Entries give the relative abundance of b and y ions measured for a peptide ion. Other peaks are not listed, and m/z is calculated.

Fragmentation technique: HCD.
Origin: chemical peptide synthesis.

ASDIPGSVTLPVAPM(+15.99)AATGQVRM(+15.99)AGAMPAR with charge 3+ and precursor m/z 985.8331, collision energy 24
175.119 2 y1
274.103 56 b3
387.187 31 b4
484.240 4 b5
628.294 5 b7
727.362 11 b8
828.410 8 b9
874.424 7 y17++
941.494 13 b10
959.476 4 y19++
1008.003 100 y20++
1064.545 9 y21++
1115.069 28 y22++
1164.603 8 y23++
1236.630 5 y25++
1285.156 41 y26++

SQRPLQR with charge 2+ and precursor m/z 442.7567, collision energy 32
175.119 64 y1
216.098 24 b2
257.161 5 y4++
303.178 4 y2
335.211 3 y5++
372.199 35 b3
399.241 3 y6++
416.262 3 y3
513.314 100 y4
582.336 17 b5
710.394 35 b6

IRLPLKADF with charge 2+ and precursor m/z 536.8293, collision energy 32
166.086 34 y1
240.668 2 b4++
270.192 13 b2
281.113 35 y2
352.150 4 y3
361.258 4 b6++
383.277 17 b3
396.776 64 b7++
454.290 100 b8++
480.245 14 y4
480.329 2 b4
593.413 92 b5
690.382 7 y6
721.508 71 b6
792.545 22 b7
803.466 6 y7
907.572 5 b8

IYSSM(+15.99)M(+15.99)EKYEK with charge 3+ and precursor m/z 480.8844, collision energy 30
147.113 28 y1
276.155 9 y2
277.155 12 b2
422.199 1 y6++
439.219 13 y3
495.717 15 y7++
539.233 32 y8++
567.314 10 y4
582.749 100 y9++
583.249 54 b9++
664.281 57 y10++
696.356 9 y5
843.392 12 y6
990.427 5 y7
1077.459 5 y8
1164.491 1 y9

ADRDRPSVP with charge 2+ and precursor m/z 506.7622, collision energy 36
116.071 100 y1
343.172 13 b3
399.696 20 b7++
413.730 72 y7++
449.230 15 b8++
555.325 25 y5
614.300 8 b5
670.352 8 y6

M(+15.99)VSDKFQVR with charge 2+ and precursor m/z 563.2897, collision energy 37
175.119 100 y1
247.111 8 b2
402.246 5 y3
549.314 22 y4
677.409 26 y5
792.436 16 y6
879.468 44 y7
978.537 10 y8

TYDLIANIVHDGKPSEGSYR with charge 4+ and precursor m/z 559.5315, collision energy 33
175.119 11 y1
265.118 24 b2
380.145 40 b3
398.185 30 y7++
411.527 7 y11+++
482.236 14 y4
490.743 4 y9++
493.229 6 b4
542.282 5 b15+++
543.938 30 y15+++
548.257 11 y10++
581.632 22 y16+++
611.278 8 y5
616.786 60 y11++
619.327 14 y17+++
657.669 17 y18+++
666.321 49 y12++
698.310 13 y6
722.863 16 y13++
779.884 36 y14++
795.363 56 y7
815.403 100 y15++
871.945 41 y16++
980.480 14 y9
1095.506 14 y10
1232.565 14 y11
1331.634 5 y12

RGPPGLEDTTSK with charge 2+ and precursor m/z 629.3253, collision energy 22
147.113 22 y1
214.130 4 b2
234.145 27 y2
335.193 11 y3
436.240 100 y4
551.267 17 y5
551.275 17 y11++
822.410 69 b8
923.458 6 b9
1024.506 23 b10
1044.521 5 y10
1101.542 7 y11
1111.538 21 b11

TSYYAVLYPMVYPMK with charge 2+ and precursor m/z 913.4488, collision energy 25
147.113 3 y1
189.087 1 b2
278.153 1 y2
352.150 16 b3
375.206 31 y3
515.214 7 b4
538.269 23 y4
586.251 19 b5
637.338 4 y5
685.319 24 b6
768.378 3 y6
798.403 16 b7
865.431 82 y7
961.467 10 b8
1028.494 100 y8
1141.578 79 y9
1240.647 42 y10
1288.628 1 b11
1311.684 29 y11
1474.747 7 y12

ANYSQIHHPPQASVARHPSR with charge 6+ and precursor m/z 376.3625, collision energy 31
175.119 29 y1
180.106 30 y3++
186.087 12 b2
248.635 2 y4++
262.151 33 y2
303.839 2 y8+++
326.686 1 y5++
327.518 1 y9+++
359.204 31 y3
362.204 27 y6++
370.204 6 y10+++
402.555 20 y11+++
411.738 21 y7++
434.906 41 y12+++
455.254 43 y8++
480.592 8 y13+++
490.773 54 y9++
496.263 21 y4
526.278 4 y14+++
554.802 28 y10++
603.329 69 y11++
651.855 100 y12++
652.364 74 y5
720.384 11 y13++

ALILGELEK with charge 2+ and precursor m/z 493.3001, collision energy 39
147.113 28 y1
185.128 100 b2
276.155 42 y2
298.213 18 b3
344.697 1 y6++
389.239 47 y3
411.297 1 b4
518.282 10 y4
575.304 91 y5
688.388 85 y6
801.472 38 y7
914.556 2 y8

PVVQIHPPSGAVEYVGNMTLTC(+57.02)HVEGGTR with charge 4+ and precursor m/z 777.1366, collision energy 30
175.119 44 y1
197.128 80 b2
296.197 14 b3
390.210 45 y4
519.252 21 y5
542.301 33 b11++
591.835 16 b12++
615.798 20 y11++
618.321 18 y6
656.356 76 b13++
674.398 52 b6
681.319 18 y12++
737.888 40 b14++
755.379 16 y7
766.851 100 y14++
811.383 57 y23+++
816.385 48 y15++
897.917 35 y16++
915.410 58 y8
962.438 36 y17++
970.473 43 y27+++
1016.458 71 y9
1083.595 20 b11
1129.542 21 y10
1216.570 33 y23++
1230.590 18 y11